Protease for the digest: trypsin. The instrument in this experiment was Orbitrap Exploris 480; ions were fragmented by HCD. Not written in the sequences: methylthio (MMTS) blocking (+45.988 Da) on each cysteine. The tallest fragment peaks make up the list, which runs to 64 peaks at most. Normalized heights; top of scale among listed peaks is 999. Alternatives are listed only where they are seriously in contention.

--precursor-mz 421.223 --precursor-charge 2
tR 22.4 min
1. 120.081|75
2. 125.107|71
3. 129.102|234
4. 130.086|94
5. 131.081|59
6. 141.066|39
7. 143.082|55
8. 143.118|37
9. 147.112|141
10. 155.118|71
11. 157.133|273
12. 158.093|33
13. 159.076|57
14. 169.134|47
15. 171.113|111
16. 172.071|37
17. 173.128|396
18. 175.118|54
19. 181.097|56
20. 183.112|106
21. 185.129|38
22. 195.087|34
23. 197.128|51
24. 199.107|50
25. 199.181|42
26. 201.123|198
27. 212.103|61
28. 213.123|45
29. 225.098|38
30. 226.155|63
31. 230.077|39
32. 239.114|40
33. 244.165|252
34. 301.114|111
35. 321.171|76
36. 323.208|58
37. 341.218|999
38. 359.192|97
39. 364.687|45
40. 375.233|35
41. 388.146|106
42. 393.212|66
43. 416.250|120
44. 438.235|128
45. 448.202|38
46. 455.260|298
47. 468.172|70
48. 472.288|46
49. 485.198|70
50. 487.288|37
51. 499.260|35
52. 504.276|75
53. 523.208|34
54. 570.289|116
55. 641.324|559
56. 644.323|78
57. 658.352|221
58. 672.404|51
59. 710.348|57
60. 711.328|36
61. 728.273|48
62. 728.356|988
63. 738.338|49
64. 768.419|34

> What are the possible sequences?
LSADNPPK (prob. 0.99)

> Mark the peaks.
| m/z | ion |
|---|---|
| 129.102 | y1-H2O |
| 130.086 | y1-NH3 |
| 131.081 | SA-CO internal |
| 141.066 | SA-H2O internal |
| 147.112 | y1 |
| 159.076 | SA internal |
| 173.128 | a2 |
| 183.112 | b2-H2O |
| 201.123 | b2 |
| 212.103 | NP internal |
| 226.155 | y2-H2O |
| 230.077 | DN internal |
| 244.165 | y2 |
| 301.114 | ADN internal |
| 323.208 | y3-H2O |
| 341.218 | y3 |
| 388.146 | SADN internal |
| 438.235 | y4-NH3 |
| 455.260 | y4 |
| 570.289 | y5 |
| 641.324 | y6 |
| 710.348 | y7-H2O |
| 711.328 | y7-NH3 |
| 728.356 | y7 |

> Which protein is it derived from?
C2 domain-containing protein (AXG93_1921s1210, A0A176WMR2), residues 1491 to 1498 (not unique: other genes encoding it, 1).

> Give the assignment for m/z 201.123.
Peak m/z 201.123 -> b2: the first 2 residues (LS), charge 1+.